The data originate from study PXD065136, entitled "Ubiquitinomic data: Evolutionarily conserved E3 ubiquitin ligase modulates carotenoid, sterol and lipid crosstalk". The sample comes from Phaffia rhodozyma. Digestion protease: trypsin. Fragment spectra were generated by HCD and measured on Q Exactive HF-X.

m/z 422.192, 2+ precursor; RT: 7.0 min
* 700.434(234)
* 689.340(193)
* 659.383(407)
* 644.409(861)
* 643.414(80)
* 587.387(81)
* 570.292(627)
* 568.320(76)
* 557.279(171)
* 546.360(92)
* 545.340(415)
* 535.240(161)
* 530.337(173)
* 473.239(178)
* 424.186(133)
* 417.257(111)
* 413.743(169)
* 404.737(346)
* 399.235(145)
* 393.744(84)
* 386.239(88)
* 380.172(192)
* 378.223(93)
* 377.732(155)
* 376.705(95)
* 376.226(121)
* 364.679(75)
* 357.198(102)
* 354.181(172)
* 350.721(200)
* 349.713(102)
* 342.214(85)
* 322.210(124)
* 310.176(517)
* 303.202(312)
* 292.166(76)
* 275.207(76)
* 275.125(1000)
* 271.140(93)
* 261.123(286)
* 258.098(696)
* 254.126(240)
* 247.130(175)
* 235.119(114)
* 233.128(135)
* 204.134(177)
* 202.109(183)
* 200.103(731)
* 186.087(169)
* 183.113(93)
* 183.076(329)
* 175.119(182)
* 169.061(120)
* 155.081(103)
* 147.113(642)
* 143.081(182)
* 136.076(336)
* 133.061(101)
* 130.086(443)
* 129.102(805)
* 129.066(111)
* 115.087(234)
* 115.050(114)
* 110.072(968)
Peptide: DC[Carbamidomethyl]NHLGK
Conf.: 0.90
Competing matches: none in contention
Modified residues: carbamidomethylation on C2
Molecular formula: C33H54N12O12S
Monoisotopic mass: 842.3705 Da
Matched intensity: 20%
Backbone bonds with an ion: 4 of 6
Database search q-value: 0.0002
Protein: non-chaperonin molecular chaperone ATPase (A0A0F7SXV6)
Residues: 488-494
Organism: Phaffia rhodozyma
Measured neutral mass: 842.369 Da
Peaks accounted for: imm H (110.072), y1-H2O+ (129.102), y1+ (147.113), y1-NH3+ (130.086), y2+ (204.134), y5+ (568.320), y6++ (364.679)
Probably mixed in: AAGPTAVKK (2+), giving b2+ (143.081), b3+ (200.103), y2+ (275.207), y5+ (546.360), y6+ (643.414), y7+ (700.434)